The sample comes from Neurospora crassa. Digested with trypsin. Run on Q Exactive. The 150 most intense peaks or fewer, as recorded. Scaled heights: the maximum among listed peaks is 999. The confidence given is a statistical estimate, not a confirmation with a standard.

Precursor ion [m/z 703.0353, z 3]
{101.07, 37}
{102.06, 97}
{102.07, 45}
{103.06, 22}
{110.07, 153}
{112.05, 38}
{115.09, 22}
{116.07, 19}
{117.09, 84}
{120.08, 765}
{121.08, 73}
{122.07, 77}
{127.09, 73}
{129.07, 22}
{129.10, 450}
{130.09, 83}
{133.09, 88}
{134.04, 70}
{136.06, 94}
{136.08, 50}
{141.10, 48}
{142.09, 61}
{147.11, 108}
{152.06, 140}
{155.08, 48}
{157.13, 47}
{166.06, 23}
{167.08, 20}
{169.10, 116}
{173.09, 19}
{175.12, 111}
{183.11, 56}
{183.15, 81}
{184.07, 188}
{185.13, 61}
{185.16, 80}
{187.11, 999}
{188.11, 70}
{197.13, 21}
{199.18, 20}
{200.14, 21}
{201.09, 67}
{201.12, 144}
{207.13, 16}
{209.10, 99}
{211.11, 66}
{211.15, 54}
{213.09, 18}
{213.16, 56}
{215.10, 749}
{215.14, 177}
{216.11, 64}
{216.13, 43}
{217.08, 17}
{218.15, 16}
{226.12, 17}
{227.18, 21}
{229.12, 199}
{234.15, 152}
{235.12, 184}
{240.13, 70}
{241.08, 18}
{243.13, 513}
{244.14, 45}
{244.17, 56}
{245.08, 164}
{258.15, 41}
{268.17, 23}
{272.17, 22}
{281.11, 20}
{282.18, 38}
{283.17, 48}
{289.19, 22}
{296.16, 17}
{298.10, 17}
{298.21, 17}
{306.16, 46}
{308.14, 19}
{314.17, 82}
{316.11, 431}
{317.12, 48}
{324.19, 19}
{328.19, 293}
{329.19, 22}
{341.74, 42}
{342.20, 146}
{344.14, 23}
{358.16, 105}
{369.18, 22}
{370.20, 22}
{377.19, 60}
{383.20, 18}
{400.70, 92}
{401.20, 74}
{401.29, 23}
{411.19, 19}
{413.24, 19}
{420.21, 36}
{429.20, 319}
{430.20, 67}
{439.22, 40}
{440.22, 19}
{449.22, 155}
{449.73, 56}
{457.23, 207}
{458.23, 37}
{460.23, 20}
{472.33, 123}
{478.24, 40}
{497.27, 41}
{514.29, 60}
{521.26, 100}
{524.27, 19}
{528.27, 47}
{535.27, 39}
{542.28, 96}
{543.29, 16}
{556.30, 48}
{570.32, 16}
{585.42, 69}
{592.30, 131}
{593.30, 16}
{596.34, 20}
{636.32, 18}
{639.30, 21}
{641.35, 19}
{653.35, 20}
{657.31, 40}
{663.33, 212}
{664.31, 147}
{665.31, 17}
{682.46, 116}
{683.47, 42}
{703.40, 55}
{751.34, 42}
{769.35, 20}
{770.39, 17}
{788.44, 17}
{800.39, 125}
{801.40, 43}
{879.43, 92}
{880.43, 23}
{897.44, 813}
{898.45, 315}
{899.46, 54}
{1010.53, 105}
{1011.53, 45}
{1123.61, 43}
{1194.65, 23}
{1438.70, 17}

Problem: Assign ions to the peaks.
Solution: 147.11 y1 +K, 234.15 y2 +S, 420.21 y4 +GE, 521.26 y5 +T, 592.30 y6 +A, 663.33 y7 +A, 800.39 y8 +H, 400.70 y8^2, 897.44 y9 +P, 449.22 y9^2, 1010.53 y10 +I, 1123.61 y11 +L, 1194.65 y12 +A, 215.10 b2 +DV, 328.19 b3 +L, 457.23 b4 +E, 556.30 b5 +V, 129.10 y1-18, 130.09 y1-17, 216.13 y2-18, 173.09 y3-18^2, 879.43 y9-18, 439.22 b4-18, 187.11 a2, 296.16 internal EAL-18, 298.10 internal DEA-18, 298.21 internal ALI, 306.16 internal PHA, 314.17 internal EAL, 316.11 internal DEA, 324.19 internal VLE-18, 342.20 internal VLE, 358.16 internal LDE, 377.19 internal PHAA, 429.20 internal LDEA, 478.24 internal PHAAT, 535.27 internal PHAATG, 102.06 imm. E, 110.07 imm. H, 188.11 a2+i, 216.11 b2+i, 317.12 internal DEA+i, 329.19 b3+i, 401.20 y8^2+i, 430.20 internal LDEA+i, 440.22 b4-18+i, 449.73 y9^2+i, 458.23 b4+i, 593.30 y6+i, 880.43 y9-18+i, 898.45 y9+i, 899.46 y9+2i, 1011.53 y10+i

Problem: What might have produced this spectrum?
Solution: DVLEVLDEALIPHAATGESK
Match confidence: firm, 99%